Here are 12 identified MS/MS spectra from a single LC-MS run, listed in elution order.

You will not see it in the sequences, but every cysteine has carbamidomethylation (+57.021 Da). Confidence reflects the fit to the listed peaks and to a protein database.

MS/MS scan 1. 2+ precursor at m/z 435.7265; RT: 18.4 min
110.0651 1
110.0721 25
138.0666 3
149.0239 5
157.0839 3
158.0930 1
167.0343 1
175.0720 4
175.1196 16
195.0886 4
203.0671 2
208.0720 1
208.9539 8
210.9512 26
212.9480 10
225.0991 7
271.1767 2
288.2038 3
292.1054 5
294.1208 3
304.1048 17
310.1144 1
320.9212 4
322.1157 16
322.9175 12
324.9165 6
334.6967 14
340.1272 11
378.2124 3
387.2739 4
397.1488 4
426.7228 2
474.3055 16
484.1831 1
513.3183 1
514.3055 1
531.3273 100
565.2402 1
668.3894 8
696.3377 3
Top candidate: DSHGSVLR
ID confidence: very strong
Neutral mass: 869.438 Da
Peak labels:
110.0721  imm. H
158.0930  y1-NH3
175.0720  a2
175.1196  y1
195.0886  int. HG
203.0671  b2
225.0991  int. SH
271.1767  y2-NH3
288.2038  y2
322.1157  b3-H2O
334.6967  y6 2+
340.1272  b3
378.2124  y7 2+
387.2739  y3
397.1488  b4
426.7228  parent-H2O 2+
474.3055  y4
484.1831  b5
513.3183  y5-H2O
514.3055  y5-NH3
531.3273  y5
565.2402  b6-H2O
668.3894  y6
696.3377  b7

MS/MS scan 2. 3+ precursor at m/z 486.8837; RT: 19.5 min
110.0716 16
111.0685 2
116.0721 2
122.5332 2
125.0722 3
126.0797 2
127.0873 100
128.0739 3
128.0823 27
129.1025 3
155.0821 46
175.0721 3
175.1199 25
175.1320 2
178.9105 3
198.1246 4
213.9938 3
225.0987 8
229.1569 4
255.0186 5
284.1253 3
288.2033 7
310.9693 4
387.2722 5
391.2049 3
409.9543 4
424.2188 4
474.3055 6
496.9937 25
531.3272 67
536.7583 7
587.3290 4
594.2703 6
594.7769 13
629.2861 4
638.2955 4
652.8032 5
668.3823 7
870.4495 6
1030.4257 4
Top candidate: [Carbamyl]-PMDSDDSHGSVLR
ID confidence: very strong
Neutral mass: 1457.629 Da
Peak labels:
110.0716  imm. H
175.1199  y1
288.2033  y2
387.2722  y3
474.3055  y4
531.3272  y5
536.7583  y10 2+
594.2703  y11 2+
668.3823  y6
870.4495  y8

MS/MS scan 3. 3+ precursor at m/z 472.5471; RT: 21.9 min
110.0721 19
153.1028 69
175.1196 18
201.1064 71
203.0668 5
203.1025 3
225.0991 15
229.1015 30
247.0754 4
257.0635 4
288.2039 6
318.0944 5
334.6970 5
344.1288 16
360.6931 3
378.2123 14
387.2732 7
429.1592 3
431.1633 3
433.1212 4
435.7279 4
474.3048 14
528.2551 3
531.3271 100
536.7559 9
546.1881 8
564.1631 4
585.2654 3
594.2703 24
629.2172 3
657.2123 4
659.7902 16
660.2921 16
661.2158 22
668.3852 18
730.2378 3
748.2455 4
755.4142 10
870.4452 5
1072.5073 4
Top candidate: PMDSDDSHGSVLR
ID confidence: very strong
Neutral mass: 1414.619 Da
Peak labels:
110.0721  imm. H
175.1196  y1
201.1064  a2
203.0668  int. DS
225.0991  int. SH
229.1015  b2
247.0754  int. MD
288.2039  y2
318.0944  int. DSD
334.6970  y6 2+
344.1288  b3
378.2123  y7 2+
387.2732  y3
431.1633  b4
433.1212  int. DSDD
435.7279  y8 2+
474.3048  y4
531.3271  y5
536.7559  y10 2+
546.1881  b5
585.2654  y11-H2O 2+
594.2703  y11 2+
659.7902  y12 2+
660.2921  y12 2+ isotope
661.2158  b6
668.3852  y6
730.2378  b7-H2O
748.2455  b7
755.4142  y7
870.4452  y8
1072.5073  y10

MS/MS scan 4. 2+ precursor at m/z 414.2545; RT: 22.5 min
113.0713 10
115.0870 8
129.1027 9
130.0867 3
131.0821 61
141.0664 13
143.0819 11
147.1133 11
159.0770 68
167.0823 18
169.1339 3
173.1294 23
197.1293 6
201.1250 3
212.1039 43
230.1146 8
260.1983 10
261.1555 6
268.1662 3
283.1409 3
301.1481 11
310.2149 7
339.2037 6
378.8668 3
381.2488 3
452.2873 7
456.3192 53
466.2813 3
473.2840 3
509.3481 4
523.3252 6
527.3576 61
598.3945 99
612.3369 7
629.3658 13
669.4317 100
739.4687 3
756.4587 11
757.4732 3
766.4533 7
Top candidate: ASAAAPVIK
ID confidence: very strong
Neutral mass: 826.494 Da
Peak labels:
115.0870  int. AA-CO
129.1027  y1-H2O
130.0867  y1-NH3
131.0821  a2
141.0664  b2-H2O
143.0819  int. AA
147.1133  y1
159.0770  b2
169.1339  int. PV-CO
197.1293  int. PV
212.1039  b3-H2O
230.1146  b3
260.1983  y2
268.1662  int. APV
283.1409  b4-H2O
301.1481  b4
310.2149  int. PVI
339.2037  int. AAPV
381.2488  int. APVI
456.3192  y4
527.3576  y5
598.3945  y6
669.4317  y7
756.4587  y8

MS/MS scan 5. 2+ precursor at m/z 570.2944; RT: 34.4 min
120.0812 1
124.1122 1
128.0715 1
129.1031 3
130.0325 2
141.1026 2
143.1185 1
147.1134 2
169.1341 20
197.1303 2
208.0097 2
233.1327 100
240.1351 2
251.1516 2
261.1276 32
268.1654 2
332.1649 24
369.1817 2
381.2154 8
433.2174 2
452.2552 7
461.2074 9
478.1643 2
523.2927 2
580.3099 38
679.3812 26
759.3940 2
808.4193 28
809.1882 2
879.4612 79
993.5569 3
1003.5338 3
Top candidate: M[Oxidation]IAEVGAAFSK
ID confidence: very strong
Neutral mass: 1138.574 Da
Peak labels:
120.0812  imm. F
129.1031  y1-H2O
147.1134  y1
197.1303  b2-CH4SO
233.1327  a2
261.1276  b2
268.1654  b3-CH4SO
332.1649  b3
381.2154  y3
452.2552  y4
461.2074  b4
523.2927  y5
580.3099  y6
679.3812  y7
808.4193  y8
879.4612  y9

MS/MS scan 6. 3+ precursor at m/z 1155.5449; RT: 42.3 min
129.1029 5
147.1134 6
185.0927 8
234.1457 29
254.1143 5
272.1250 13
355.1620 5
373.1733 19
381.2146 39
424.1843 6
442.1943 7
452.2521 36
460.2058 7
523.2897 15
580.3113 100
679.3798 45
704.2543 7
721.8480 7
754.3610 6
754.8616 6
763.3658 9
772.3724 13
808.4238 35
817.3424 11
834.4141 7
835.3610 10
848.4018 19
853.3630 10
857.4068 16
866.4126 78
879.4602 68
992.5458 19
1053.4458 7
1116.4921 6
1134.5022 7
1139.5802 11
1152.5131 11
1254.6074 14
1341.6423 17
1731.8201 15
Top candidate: TRQCNHQAFQKHGRSTTTSDMIAEVGAAFSK
ID confidence: strong
Neutral mass: 3463.613 Da
Peak labels:
129.1029  y1-H2O
147.1134  y1
234.1457  y2
381.2146  y3
452.2521  y4
523.2897  y5
580.3113  y6
679.3798  y7
808.4238  y8
879.4602  y9
992.5458  y10

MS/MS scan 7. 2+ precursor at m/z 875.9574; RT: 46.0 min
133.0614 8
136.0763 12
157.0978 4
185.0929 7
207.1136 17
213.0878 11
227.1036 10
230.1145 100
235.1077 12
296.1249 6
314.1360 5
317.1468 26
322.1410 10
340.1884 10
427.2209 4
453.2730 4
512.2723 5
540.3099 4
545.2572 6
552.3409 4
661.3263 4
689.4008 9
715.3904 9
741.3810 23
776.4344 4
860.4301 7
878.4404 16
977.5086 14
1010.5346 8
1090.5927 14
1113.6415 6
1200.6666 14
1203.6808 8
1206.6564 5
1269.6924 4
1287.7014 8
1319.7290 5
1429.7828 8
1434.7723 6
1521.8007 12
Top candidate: AYSPELIVHPVLDSPN
ID confidence: very strong
Neutral mass: 1749.900 Da
Peak labels:
133.0614  y1
136.0763  imm. Y
157.0978  int. SP-CO
185.0929  int. SP
207.1136  a2
213.0878  y2-NH3
227.1036  int. PE
230.1145  y2
235.1077  b2
296.1249  int. SPE-H2O
314.1360  int. SPE
317.1468  y3
322.1410  b3
340.1884  int. PEL
427.2209  int. SPEL
453.2730  int. PELI
512.2723  int. PVLDS
545.2572  y5
552.3409  int. PELIV
661.3263  b6
689.4008  int. PELIVH
715.3904  y13 2+
741.3810  y7
860.4301  y8-H2O
878.4404  y8
977.5086  y9
1010.5346  b9
1090.5927  y10
1203.6808  y11
1206.6564  b11
1319.7290  b12
1429.7828  y13
1434.7723  b13
1521.8007  b14

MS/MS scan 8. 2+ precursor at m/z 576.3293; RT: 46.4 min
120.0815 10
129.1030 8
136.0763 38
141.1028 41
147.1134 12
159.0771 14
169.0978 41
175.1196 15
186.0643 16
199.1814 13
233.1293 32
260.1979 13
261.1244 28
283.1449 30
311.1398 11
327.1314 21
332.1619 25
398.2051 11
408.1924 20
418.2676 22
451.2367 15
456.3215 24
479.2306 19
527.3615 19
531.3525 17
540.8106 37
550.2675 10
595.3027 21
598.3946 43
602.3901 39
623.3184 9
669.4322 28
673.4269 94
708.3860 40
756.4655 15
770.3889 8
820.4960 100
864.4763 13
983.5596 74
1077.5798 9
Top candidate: APYFAAISALK
ID confidence: very strong
Neutral mass: 1150.644 Da
Peak labels:
120.0815  imm. F
129.1030  y1-H2O
136.0763  imm. Y
141.1028  a2
147.1134  y1
159.0771  int. SA
169.0978  b2
233.1293  int. PY-CO
260.1979  y2
261.1244  int. PY
283.1449  int. YF-CO
311.1398  int. YF
332.1619  b3
408.1924  int. PYF
418.2676  y4
451.2367  a4
479.2306  b4
531.3525  y5
540.8106  y10 2+
550.2675  b5
602.3901  y6
673.4269  y7
820.4960  y8
983.5596  y9

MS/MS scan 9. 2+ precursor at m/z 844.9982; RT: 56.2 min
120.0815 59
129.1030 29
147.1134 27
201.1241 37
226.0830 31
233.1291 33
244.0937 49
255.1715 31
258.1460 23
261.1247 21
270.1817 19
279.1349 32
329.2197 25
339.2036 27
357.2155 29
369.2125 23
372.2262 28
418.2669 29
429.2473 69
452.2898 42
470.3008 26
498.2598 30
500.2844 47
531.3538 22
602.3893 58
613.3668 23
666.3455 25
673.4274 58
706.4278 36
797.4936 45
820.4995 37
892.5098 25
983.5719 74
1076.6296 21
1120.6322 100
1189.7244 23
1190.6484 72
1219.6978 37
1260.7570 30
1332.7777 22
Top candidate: SLGVLVHWALLAGPQK
ID confidence: very strong
Neutral mass: 1687.982 Da
Peak labels:
129.1030  y1-H2O
147.1134  y1
201.1241  b2
258.1460  b3
270.1817  int. LGV
329.2197  a4
339.2036  b4-H2O
357.2155  b4
372.2262  y3
429.2473  y4
452.2898  b5-H2O
470.3008  b5
500.2844  y5
613.3668  y6
706.4278  b7
797.4936  y8
892.5098  b8
983.5719  y9
1076.6296  b10
1120.6322  y10
1189.7244  b11
1219.6978  y11
1260.7570  b12
1332.7777  y12

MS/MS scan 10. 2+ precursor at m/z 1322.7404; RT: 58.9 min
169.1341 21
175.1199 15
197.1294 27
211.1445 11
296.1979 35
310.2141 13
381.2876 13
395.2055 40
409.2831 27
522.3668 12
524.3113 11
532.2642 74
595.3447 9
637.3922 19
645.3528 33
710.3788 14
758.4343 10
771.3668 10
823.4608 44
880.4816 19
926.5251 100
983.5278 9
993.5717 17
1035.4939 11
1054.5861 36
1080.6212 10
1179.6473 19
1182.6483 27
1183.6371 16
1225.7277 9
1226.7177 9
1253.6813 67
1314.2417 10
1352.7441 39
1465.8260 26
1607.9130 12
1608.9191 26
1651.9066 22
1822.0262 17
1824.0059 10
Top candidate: IPVVIDADGLWLVAQQPALIHGYR
ID confidence: very strong
Neutral mass: 2643.466 Da
Peak labels:
169.1341  int. PV-CO
175.1199  y1
197.1294  int. PV
211.1445  b2
296.1979  int. PVV
310.2141  b3
381.2876  a4
395.2055  y3
409.2831  b4
522.3668  b5
524.3113  int. PVVID
532.2642  y4
595.3447  int. PVVIDA
637.3922  b6
645.3528  y5
758.4343  y6
823.4608  b8
880.4816  b9
926.5251  y8
993.5717  b10
1054.5861  y9
1179.6473  b11
1182.6483  y10
1253.6813  y11
1352.7441  y12
1465.8260  y13
1651.9066  y14
1822.0262  y16

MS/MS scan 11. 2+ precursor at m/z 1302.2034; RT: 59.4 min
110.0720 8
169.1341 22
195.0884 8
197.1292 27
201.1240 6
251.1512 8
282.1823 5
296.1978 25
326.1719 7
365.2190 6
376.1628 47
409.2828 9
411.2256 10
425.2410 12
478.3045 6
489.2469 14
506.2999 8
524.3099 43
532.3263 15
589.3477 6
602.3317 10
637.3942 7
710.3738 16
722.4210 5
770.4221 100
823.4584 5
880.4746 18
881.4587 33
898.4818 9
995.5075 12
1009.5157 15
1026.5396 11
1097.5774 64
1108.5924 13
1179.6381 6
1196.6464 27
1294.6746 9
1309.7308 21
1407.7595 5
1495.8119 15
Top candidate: DIPVVIDADGLWLVAQQPALIHGY
ID confidence: very strong
Neutral mass: 2602.392 Da
Peak labels:
110.0720  imm. H
169.1341  int. PV-CO
195.0884  int. HG
197.1292  int. PV
201.1240  a2
251.1512  int. IH
282.1823  int. PAL
296.1978  int. PVV
326.1719  b3
376.1628  y3
409.2828  int. IPVV
425.2410  b4
489.2469  y4
506.2999  b5-H2O
524.3099  b5
532.3263  int. PALIH
589.3477  int. PALIHG
602.3317  y5
637.3942  b6
770.4221  y7
823.4584  b8
881.4587  y8-NH3
898.4818  y8
995.5075  b10
1009.5157  y9-NH3
1026.5396  y9
1097.5774  y10
1108.5924  b11
1196.6464  y11
1294.6746  b12
1309.7308  y12
1407.7595  b13
1495.8119  y13

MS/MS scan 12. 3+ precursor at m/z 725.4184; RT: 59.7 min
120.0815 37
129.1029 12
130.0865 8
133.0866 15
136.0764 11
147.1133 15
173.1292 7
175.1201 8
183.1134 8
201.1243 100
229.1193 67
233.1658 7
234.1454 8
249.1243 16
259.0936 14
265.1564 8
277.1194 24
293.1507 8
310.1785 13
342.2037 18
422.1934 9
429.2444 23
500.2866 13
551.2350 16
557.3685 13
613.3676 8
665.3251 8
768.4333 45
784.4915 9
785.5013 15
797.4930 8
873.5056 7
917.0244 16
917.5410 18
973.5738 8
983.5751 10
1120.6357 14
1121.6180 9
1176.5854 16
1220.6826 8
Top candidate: DLLSGSLGVLVHWALLAGPQK
ID confidence: strong
Neutral mass: 2173.233 Da
Peak labels:
129.1029  y1-H2O
130.0865  y1-NH3
147.1133  y1
201.1243  a2
229.1193  b2
342.2037  b3
429.2444  y4
500.2866  y5
613.3676  y6
797.4930  y8
873.5056  b17 2+
917.0244  y18 2+
973.5738  y19 2+
983.5751  y9
1120.6357  y10

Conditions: The sample comes from Homo sapiens. Ion dissociation was performed by HCD.